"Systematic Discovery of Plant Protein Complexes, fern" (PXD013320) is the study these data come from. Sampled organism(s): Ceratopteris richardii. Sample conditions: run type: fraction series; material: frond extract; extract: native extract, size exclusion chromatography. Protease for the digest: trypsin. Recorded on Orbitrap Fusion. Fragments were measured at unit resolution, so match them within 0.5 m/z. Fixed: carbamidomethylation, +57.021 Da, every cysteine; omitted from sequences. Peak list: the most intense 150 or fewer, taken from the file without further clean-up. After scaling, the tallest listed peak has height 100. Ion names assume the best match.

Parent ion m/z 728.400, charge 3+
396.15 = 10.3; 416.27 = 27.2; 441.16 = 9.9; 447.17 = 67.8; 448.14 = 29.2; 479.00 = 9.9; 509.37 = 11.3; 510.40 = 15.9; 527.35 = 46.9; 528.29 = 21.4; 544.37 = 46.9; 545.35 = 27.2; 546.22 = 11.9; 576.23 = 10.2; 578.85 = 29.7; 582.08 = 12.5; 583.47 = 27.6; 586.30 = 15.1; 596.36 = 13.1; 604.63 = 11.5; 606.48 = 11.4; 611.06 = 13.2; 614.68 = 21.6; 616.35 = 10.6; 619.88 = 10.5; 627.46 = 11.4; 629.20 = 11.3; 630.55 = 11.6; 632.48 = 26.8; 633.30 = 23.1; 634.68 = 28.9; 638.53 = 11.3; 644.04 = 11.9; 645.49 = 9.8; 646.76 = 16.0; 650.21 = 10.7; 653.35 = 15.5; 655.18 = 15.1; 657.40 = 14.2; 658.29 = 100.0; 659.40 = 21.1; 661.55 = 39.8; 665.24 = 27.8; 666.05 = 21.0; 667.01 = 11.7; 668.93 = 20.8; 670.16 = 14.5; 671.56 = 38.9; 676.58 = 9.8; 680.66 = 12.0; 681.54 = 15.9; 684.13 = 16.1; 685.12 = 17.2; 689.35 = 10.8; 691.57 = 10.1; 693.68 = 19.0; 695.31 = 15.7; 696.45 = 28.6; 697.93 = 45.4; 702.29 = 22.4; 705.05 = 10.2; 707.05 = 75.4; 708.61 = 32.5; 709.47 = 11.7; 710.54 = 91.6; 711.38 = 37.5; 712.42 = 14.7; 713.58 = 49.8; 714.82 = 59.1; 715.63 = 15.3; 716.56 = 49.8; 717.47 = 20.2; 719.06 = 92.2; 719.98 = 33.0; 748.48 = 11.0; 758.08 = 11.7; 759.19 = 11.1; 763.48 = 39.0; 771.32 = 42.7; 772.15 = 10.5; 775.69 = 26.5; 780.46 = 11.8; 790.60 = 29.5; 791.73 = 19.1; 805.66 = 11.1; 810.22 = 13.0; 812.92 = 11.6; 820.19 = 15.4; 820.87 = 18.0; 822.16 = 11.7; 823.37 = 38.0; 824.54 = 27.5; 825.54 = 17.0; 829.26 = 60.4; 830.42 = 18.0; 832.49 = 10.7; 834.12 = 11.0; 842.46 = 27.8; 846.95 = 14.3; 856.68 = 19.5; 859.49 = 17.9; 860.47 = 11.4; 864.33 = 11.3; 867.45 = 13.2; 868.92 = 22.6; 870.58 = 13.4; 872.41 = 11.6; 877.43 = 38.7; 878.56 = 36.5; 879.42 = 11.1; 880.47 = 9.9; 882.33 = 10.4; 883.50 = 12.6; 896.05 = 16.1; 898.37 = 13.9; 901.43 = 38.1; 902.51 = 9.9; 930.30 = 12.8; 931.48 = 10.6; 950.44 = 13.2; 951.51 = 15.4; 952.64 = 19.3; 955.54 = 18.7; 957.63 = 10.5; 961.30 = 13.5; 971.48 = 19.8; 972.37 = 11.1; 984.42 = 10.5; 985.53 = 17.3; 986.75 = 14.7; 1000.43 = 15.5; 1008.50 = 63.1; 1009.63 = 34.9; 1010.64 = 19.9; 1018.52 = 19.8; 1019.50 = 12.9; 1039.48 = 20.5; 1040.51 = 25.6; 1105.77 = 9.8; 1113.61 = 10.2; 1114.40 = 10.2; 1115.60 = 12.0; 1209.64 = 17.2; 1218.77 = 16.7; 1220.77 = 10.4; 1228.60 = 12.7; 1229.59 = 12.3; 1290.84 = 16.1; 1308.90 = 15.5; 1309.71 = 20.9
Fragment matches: 447.17 = y4; 544.37 = y5; 658.29 = y6; 771.32 = y7; 842.46 = y8; 955.54 = y9; 583.47 = y11^2; 708.61 = y13^2; 780.46 = y15^2; 829.26 = y16^2; 527.35 = b5; 1018.52 = b10; 1115.60 = b11; 1228.60 = b12; 671.56 = b13^2; 707.05 = b14^2; 763.48 = b15^2; 868.92 = b17^2; 697.93 = b14-H2O^2; 528.29 = b5 13C; 659.40 = y6 13C; 772.15 = y7 13C; 1019.50 = b10 13C; 1229.59 = b12 13C
Peptide: LSLNVPSGSYPIIAINPGSQR
P(correct): 99%
Also possible: none in contention
Molecular formula: C97H159N27O30 | Bonds covered: 11 of 20 | From protein: non-specific serine/threonine protein kinase (KP509_09G101600, A0A8T2UA45) | Organism: Ceratopteris richardii